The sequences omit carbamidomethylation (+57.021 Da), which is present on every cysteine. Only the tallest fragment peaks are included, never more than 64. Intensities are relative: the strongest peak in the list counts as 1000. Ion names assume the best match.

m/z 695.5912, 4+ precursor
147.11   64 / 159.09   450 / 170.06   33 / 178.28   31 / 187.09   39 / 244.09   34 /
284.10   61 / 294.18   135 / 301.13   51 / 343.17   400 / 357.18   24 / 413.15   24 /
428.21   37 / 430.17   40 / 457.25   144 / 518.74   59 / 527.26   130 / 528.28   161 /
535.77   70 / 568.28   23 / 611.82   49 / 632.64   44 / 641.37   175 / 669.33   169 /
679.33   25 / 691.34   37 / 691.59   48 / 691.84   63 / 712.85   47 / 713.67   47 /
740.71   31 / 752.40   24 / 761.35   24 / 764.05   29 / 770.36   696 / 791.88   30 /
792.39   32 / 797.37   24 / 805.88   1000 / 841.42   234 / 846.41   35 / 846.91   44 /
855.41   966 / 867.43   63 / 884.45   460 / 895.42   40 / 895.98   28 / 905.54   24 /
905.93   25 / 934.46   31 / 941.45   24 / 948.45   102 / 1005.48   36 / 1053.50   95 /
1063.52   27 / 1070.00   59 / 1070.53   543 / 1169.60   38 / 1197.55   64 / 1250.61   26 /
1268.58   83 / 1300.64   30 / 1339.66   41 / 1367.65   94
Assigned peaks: {"147.11": "y1", "159.09": "imm W", "244.09": "NE internal", "294.18": "y2", "301.13": "WN internal", "343.17": "b3", "357.18": "NEL internal", "428.21": "NELA internal", "430.17": "WNE internal", "457.25": "y3", "527.26": "y8-NH3(2+)", "528.28": "y4", "535.77": "y8(2+)", "568.28": "b5", "611.82": "b10(2+)", "632.64": "b16(3+)", "641.37": "y5", "669.33": "b11(2+)", "691.34": "precursor-NH3(4+)", "691.59": "precursor-NH3(4+) M+1", "691.84": "precursor-NH3(4+) M+2", "712.85": "b12(2+)", "713.67": "b18(3+)", "752.40": "y6-H2O", "761.35": "b13-H2O(2+)", "770.36": "b13(2+)", "797.37": "b14-NH3(2+)", "805.88": "b14(2+)", "846.41": "b15-H2O(2+)", "846.91": "b15-NH3(2+)", "855.41": "b15(2+)", "867.43": "y7-NH3", "884.45": "y7", "948.45": "b16(2+)", "1005.48": "b17(2+)", "1053.50": "y8-NH3", "1070.00": "b18(2+)", "1070.53": "y8", "1169.60": "y9"}
ID: RADPQQLRQEDSDAVWNELAYFK
Estimated probability: 99%
Modified residues: none; Calculated mass: 2778.3362 Da; Precursor error: -0.2 ppm; Cleavages seen: 15 of 22; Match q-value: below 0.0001; Observed mass: 2778.336 Da

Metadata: The study covers Homo sapiens and Mus musculus. Recorded for this sample: genotype: JMJD5 wild type. The peptides come from proteins digested with trypsin. Data were collected with HCD fragmentation on Orbitrap Fusion Lumos.